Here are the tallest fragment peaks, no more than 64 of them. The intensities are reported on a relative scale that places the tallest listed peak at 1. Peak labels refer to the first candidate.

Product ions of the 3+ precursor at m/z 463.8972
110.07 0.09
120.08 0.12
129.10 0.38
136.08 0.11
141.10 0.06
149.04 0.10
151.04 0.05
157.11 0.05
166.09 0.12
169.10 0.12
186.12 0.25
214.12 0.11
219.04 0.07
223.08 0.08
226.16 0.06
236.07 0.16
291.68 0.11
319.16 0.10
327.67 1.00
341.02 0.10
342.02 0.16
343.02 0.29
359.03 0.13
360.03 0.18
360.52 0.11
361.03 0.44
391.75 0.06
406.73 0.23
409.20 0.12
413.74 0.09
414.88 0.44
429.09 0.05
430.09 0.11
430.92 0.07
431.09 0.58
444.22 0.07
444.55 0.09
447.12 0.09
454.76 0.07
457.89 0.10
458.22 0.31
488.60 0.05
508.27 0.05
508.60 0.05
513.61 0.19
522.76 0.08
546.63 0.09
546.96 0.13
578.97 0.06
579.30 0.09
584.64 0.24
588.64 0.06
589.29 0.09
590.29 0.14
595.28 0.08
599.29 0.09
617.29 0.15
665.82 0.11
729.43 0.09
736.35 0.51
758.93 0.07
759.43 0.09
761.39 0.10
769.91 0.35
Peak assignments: 110.07 = H immonium, 120.08 = F immonium, 136.08 = Y immonium, 166.09 = y1, 319.16 = b5-NH3++, 327.67 = b5++, 457.89 = p-H2O+++, 458.22 = p-NH3+++, 522.76 = b9-NH3++, 599.29 = y5, 617.29 = y10++, 736.35 = y6
Ranking: {"RPREDHGRGYF": "90%"}
Modifications: none
Molecular formula: C60H88N22O17
Calculated mass: 1388.6698 Da
Mass error: -0.0 ppm
Explained intensity: 28%
Bond coverage: 4 of 10
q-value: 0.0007
Protein match: Heterogeneous nuclear ribonucleoprotein U (HNRNPU, Q00839)
Organism: Homo sapiens
Neutral mass: 1388.670 Da
Residues whose order the peaks leave open: P2-D5, G7-Y10

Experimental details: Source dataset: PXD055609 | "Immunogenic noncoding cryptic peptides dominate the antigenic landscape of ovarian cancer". Organism(s): Homo sapiens. The sample: clinical group: metastatic ovarian cancer; extract: HLA class I immunopeptidome. Digestion protocol: none (no protease). Acquired on Orbitrap Eclipse with HCD.